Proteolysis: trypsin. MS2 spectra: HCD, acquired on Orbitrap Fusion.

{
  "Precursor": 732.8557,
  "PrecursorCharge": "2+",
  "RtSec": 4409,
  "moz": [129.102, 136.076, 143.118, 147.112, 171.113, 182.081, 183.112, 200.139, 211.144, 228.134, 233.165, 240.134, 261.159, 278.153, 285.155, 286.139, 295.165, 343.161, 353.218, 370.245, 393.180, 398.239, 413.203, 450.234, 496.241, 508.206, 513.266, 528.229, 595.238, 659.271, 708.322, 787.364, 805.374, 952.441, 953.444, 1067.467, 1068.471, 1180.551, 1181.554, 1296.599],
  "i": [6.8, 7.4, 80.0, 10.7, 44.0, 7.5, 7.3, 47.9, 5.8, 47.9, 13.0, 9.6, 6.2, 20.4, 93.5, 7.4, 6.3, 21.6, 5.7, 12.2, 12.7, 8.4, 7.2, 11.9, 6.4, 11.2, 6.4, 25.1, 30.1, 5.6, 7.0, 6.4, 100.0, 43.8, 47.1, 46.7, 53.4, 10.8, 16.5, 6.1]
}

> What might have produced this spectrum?
GLNLDFPLSDDMK (near certain, 99%)

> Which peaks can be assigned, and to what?
y1-H2O at 129.102 | a2 at 143.118 | y1 at 147.112 | b2 at 171.113 | internal-LN-CO at 200.139 | internal-PL at 211.144 | internal-LN at 228.134 | y2 at 278.153 | b3 at 285.155 | internal-NLD at 343.161 | a4 at 370.245 | y3 at 393.180 | b4 at 398.239 | internal-PLSD at 413.203 | b5-NH3 at 496.241 | y4 at 508.206 | b5 at 513.266 | internal-PLSDD at 528.229 | y5 at 595.238 | internal-PLSDDM at 659.271 | y6 at 708.322 | y7-H2O at 787.364 | y7 at 805.374 | y8 at 952.441 | y8 iso1 at 953.444 | y9 at 1067.467 | y9 iso1 at 1068.471 | y10 at 1180.551

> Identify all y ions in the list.
y1, y2, y3, y4, y5, y6, y7, y8, y9 and y10.